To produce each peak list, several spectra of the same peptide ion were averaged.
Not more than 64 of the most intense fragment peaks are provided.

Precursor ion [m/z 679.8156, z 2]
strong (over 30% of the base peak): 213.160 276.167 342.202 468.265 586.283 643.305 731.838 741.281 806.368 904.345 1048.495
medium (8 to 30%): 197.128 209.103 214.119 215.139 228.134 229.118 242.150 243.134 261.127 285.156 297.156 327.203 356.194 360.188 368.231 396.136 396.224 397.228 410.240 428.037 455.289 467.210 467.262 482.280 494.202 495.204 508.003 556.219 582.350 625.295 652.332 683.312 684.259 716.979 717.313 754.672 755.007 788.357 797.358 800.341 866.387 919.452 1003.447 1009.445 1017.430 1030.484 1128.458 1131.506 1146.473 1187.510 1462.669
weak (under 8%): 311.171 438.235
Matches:
1. IVEIYGPESS[Phospho]GK, 50%
2. IVEIYGPES[Phospho]SGK, 45%
The site of the modification is ambiguous.
Protein's organism: Escherichia coli
Explained peaks for the first candidate:
b2: 213.16
int EI-CO: 215.14
int VE: 229.12
int EI: 243.13
b3: 342.20
y4-H3PO4: 360.19
b4: 455.29
y6-H3PO4: 586.28
y7-H3PO4: 643.31
y6: 684.26
y7: 741.28
y8-H3PO4: 806.37
y8: 904.35
y9-H3PO4: 919.45
y9: 1017.43
y10-H3PO4: 1048.50
y10-H2O: 1128.46
y10: 1146.47

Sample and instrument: Sample origin: Escherichia coli. The spectra were recorded with HCD fragmentation.